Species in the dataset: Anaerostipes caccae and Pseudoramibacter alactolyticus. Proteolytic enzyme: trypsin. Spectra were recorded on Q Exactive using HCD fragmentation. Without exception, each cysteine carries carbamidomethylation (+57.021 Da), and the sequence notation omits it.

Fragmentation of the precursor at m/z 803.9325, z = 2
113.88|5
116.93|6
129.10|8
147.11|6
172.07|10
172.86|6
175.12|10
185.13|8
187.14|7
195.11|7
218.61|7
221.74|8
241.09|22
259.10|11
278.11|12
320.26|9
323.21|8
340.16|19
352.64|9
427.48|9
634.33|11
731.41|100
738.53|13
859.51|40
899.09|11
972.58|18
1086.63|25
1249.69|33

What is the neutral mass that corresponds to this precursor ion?
Evaluating 2 × (m/z − 1.00728) gives 1605.850 Da.

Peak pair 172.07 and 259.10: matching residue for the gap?
Gap 87.03: serine (S), residue mass 87.03.

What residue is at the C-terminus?
Arginine, written R.

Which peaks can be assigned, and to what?
y1 at 175.12; y7 at 731.41; y8 at 859.51; y9 at 972.58; y10 at 1086.63; y11 at 1249.69; b2 at 172.07; b3 at 259.10; b3-H2O at 241.09; b4-H2O at 340.16; internal YN at 278.11

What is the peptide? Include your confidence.
NGSVYNLKPASSLTR
P(correct): 0.99

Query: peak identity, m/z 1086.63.
Peak m/z 1086.63 -> y10: the last 10 residues (NLKPASSLTR), charge 1+.

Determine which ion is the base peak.
The signal at m/z 731.41 corresponds to y7, namely the last 7 residues (PASSLTR), charge 1+.

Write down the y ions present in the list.
y1, y7, y8, y9, y10 and y11.

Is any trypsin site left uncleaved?
Count: 0.